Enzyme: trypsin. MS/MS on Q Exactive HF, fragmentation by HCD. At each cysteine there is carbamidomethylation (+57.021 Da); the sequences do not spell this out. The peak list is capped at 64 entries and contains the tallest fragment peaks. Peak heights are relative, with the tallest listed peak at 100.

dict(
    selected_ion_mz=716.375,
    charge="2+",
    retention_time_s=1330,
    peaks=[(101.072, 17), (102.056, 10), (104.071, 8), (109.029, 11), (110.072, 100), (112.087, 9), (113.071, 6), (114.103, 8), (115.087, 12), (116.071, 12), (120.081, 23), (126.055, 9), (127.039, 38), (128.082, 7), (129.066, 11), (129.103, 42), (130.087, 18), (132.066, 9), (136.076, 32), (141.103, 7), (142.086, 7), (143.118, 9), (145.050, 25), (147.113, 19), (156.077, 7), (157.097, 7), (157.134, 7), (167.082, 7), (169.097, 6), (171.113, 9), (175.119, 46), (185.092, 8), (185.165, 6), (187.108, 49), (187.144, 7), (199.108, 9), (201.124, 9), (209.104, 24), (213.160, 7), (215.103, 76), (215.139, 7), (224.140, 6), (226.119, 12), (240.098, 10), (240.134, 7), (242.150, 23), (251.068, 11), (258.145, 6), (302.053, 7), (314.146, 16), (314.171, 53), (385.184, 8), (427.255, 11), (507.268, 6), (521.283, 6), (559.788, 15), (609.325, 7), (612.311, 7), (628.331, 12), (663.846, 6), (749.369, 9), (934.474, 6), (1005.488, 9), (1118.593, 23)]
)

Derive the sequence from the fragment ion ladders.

The neutral mass calculated from the precursor m/z 716.375 and charge 2+ is 1430.735 Da.

y ladder (C-terminus first), start = water + proton (19.018):
y? 314.146: +295.128 = a stretch of undetermined residues
y? 385.184: +71.038 = A
y? 612.311: +227.127 = possibly A + R, or L/I + N, or Q + V
y? 749.369: +137.058 = H
y? 1005.488: +256.119 = maybe Q + Q
Final y -> MH+: 426.25 = a stretch of undetermined residues

From the N-terminus, the b series, with one proton (1.007) as its origin:
b2 215.103: +214.096 = possibly D + V
b3 314.171: +99.068 = V
b4 427.255: +113.084 = L/I
b? 934.474: +507.219 = a stretch of undetermined residues
b? 1118.593: +184.119 = possibly A + L/I
Delta mass, final b ion to full peptide (MH+ minus water): 295.14 = a stretch of undetermined residues

The complement of y 612.311 lies 114.04 from b 934.474: N
The complement of y 385.184 lies 113.09 from b 934.474: L/I

Combined: <gap 214.096>VL<gap 256.119>HNLA<gap 295.128>. These steps give only the mass of each gap. Each L may be isoleucine.

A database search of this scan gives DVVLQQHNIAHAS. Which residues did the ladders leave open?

- DV: calculated 214.095, observed 214.096
- QQ: calculated 256.117, observed 256.119
- HAS: calculated 295.128, observed 295.128
The peptide's calculated mass is 1430.727 Da.

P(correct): 99%
Matched peaks: {"101.072": "imm Q", "110.072": "imm H", "185.165": "internal VL-28", "187.108": "a(2)", "209.104": "internal AH", "213.160": "internal VL", "215.103": "b(2)", "242.150": "internal LQ", "314.146": "y(3)", "314.171": "b(3)", "385.184": "y(4)", "427.255": "b(4)", "507.268": "internal LQQH", "559.788": "y(10)^2+", "609.325": "y(11)^2+", "612.311": "y(6)", "628.331": "b(11)^2+", "663.846": "b(12)^2+", "749.369": "y(7)", "934.474": "b(8)", "1005.488": "y(9)", "1118.593": "b(10)"}